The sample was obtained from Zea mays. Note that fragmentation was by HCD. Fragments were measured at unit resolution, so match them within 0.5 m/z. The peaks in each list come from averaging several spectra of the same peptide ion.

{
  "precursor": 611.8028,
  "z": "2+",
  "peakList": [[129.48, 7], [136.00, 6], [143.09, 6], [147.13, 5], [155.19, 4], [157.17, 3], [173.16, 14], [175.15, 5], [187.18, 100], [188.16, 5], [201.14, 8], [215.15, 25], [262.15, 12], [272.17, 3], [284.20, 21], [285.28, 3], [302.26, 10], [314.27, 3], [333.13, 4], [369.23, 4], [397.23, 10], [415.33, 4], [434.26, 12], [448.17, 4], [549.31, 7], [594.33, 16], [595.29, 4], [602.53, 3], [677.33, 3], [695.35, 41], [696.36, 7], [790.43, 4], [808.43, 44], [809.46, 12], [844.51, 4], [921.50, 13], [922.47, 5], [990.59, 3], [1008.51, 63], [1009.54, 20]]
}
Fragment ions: y1 = 147.13, y2 = 262.15, y4 = 434.26, y5 = 594.33, y6 = 695.35, y7 = 808.43, y8 = 921.50, y9 = 1008.51, b2 = 215.15, b3 = 302.26, b4 = 415.33, y6-H2O = 677.33, y7-H2O = 790.43, y9-H2O = 990.59, b3-H2O = 284.20, b4-H2O = 397.23, a2 = 187.18, y5 M+1 = 595.29, y6 M+1 = 696.36, y7 M+1 = 809.46, y8 M+1 = 922.47, y9 M+1 = 1009.54
Likeliest peptide: TLSIITC(+57.02)GDDK [99%]
Molecular formula: C50H87N13O20S; Monoisotopic mass: 1221.5911 Da; Share of listed intensity explained: 83%; Stretches of unproven order: T1-L2, G8-D9